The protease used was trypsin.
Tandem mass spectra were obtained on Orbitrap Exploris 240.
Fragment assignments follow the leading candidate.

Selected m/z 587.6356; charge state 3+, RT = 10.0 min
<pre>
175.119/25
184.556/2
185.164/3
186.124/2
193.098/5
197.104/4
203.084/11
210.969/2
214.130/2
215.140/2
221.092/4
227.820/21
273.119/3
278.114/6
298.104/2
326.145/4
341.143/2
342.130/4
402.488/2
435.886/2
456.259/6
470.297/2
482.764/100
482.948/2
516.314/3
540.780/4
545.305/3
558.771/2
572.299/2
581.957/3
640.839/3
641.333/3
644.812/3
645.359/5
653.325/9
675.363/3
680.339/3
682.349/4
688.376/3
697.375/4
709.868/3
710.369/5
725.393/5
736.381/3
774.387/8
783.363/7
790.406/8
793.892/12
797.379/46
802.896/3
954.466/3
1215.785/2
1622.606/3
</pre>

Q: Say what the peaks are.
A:
175.119 y1+
197.104 b2-NH3+
214.130 b2+
273.119 y2-NH3+
326.145 b3-NH3+
342.130 int PED
456.259 b4+
482.764 y7++
516.314 y4+
558.771 b9++
581.957 precursor-NH3+++
644.812 y10-NH3++
645.359 y5+
653.325 y10++
682.349 b6+
709.868 y11++
736.381 b12++
774.387 y12++
793.892 b13++
797.379 b7+

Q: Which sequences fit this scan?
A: GRELPEDYRELIDR (very high, 99%)

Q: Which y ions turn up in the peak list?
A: y1, y4, y5, y7, y10, y11 and y12.

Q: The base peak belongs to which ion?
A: m/z 482.764 = y7++; the last 7 residues (YRELIDR), charge 2+.